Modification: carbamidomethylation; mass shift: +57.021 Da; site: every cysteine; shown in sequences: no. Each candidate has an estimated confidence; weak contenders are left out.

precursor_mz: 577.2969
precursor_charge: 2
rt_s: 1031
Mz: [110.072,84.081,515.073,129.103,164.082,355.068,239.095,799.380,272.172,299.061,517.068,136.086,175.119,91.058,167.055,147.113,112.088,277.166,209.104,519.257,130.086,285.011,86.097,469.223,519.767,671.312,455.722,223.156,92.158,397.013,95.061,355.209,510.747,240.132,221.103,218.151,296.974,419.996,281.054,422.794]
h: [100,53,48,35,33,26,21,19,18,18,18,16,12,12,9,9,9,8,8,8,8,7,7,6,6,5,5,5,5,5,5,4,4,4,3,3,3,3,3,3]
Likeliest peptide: [+26.0157]-HLEHQQHAK, 85%
PTMs: an acetaldehyde adduct on the N-terminus
Ion assignments: [(84.08, "Imm-K-NH3"), (86.10, "Imm-L/I"), (110.07, "Imm-H"), (129.10, "y1-H2O+"), (130.09, "y1-NH3+"), (136.09, "a1+"), (147.11, "y1+"), (164.08, "b1+"), (218.15, "y2+"), (277.17, "b2+"), (355.21, "y3+"), (799.38, "b6+")]

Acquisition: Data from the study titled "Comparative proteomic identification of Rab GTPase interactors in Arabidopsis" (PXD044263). Species of origin: Arabidopsis thaliana. Liquid-grown seedling roots treated with NAA; DTSSP crosslinking, microsome solubilisation in CHAPS, anti-GFP magnetic bead co-IP; short SDS-PAGE, in-gel trypsin digestion; C18 nanoLC 60 min gradient, Q Exactive HF, top-12 HCD. The sample: strain: Col-0; material: roots; treatment: naphthyl acetic acid; dose: 5 µM; time: 3 days after treatment (17 days growth); medium: 0.3x Murashige and Skoog, 1% sucrose, liquid; extract: anti-GFP co-immunoprecipitation of crosslinked microsomes. Enzyme used for proteolysis: trypsin.